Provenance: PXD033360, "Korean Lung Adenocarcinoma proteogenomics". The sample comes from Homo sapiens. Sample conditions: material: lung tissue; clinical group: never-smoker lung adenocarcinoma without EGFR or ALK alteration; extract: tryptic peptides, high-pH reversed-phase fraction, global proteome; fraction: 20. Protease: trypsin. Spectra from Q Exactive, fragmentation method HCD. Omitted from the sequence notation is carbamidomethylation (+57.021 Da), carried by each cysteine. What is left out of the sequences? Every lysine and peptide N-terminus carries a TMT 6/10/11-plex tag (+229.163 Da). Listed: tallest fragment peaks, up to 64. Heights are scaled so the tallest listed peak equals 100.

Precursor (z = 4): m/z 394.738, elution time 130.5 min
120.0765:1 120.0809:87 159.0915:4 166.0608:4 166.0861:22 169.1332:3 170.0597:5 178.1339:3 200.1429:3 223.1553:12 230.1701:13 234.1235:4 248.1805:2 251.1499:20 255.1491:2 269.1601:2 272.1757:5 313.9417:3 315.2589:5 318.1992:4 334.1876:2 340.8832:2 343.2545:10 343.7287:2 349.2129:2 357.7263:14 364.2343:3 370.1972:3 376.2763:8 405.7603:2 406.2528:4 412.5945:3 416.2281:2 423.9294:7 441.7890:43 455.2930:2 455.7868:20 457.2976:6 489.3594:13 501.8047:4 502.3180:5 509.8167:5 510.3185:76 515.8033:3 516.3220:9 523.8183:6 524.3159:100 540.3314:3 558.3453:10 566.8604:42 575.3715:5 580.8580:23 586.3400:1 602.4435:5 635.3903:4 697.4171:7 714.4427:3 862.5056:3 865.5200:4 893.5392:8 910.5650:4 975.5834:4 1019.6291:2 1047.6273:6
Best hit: LNTRPVHLHLF (confidence 0.99)
PTMs: only the fixed ones | Cleavages seen: 9 of 10 | Organism: Homo sapiens | Peptide ends: one end was not made by the enzyme
Annotated peaks: 120.0809: Imm-F; 166.0861: y1; 223.1553: internal HL-CO; 230.1701: intact tag; 251.1499: internal HL; 315.2589: a1; 334.1876: internal PVH; 343.2545: b1; 349.2129: b4-NH3^2; 357.7263: b4^2; 364.2343: internal LHL; 406.2528: b5^2; 416.2281: y3; 455.7868: b6^2; 457.2976: b2; 515.8033: b7-NH3^2; 524.3159: b7^2; 540.3314: b3-H2O; 558.3453: b3; 580.8580: b8^2; 697.4171: b4-NH3; 714.4427: b4; 893.5392: b6-NH3; 910.5650: b6; 1019.6291: a7; 1047.6273: b7